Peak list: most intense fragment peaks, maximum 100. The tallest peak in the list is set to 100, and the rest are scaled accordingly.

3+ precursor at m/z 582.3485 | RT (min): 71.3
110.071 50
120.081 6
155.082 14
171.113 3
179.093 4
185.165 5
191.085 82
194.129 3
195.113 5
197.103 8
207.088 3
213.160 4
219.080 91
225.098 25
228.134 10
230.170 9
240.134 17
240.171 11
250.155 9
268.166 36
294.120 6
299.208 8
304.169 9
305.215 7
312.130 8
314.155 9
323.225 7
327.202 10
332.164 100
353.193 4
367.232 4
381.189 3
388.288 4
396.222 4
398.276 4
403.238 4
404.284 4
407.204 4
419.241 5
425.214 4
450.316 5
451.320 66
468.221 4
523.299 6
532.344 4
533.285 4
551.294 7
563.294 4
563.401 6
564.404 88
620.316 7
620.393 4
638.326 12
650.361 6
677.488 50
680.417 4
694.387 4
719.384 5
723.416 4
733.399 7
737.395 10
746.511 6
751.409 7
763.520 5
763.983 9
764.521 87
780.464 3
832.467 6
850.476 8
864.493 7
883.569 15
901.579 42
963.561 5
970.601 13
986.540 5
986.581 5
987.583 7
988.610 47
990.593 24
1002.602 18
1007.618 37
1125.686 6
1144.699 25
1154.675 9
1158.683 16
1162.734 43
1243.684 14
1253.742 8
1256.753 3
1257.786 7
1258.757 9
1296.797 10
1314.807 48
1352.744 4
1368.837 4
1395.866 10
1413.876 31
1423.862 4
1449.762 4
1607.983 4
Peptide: M[+15.9949]ALVGLGVSHSILK[+304.2071] (confident)
Modifications: oxidation on M1 and a TMTpro tag on K14; Explained intensity: 69%; Backbone bonds with an ion: 11 of 13; From protein: Cytochrome b-c1 complex subunit 2, mitochondrial (Uqcrc2, P32551); Species: Rattus norvegicus; Observed mass: 1744.024 Da; Order not shown by the fragments: M1-A2, G7-V8
Labelled peaks: 110.071 Imm-H; 155.082 b2-CH4SO; 171.113 int. GL; 185.165 int. LV-CO; 191.085 a2; 197.103 int. SH-CO; 207.088 int. SH-H2O; 213.160 int. LV; 219.080 b2; 225.098 int. SH; 228.134 int. GLG; 268.166 b3-CH4SO; 294.120 int. SHS-H2O; 304.169 a3; 305.215 intact tag; 312.130 int. SHS; 314.155 b3-H2O; 327.202 int. VGLG; 332.164 b3; 367.232 b4-CH4SO; 381.189 int. GVSH; 425.214 int. SHSI; 451.320 y1; 564.404 y2; 620.393 y9-H2O^2+; 677.488 y3; 746.511 y4-H2O; 763.983 y12^2+; 764.521 y4; 780.464 b9-CH4SO; 883.569 y5-H2O; 901.579 y5; 970.601 y6-H2O; 988.610 y6; 1144.699 y8; 1257.786 y9; 1296.797 y10-H2O; 1314.807 y10; 1395.866 y11-H2O; 1413.876 y11

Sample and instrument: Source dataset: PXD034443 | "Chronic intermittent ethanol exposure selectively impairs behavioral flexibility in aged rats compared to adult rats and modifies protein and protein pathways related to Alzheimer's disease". In terms of species, the sample is from Rattus norvegicus. Cleavage enzyme: trypsin. Measured on Q Exactive HF.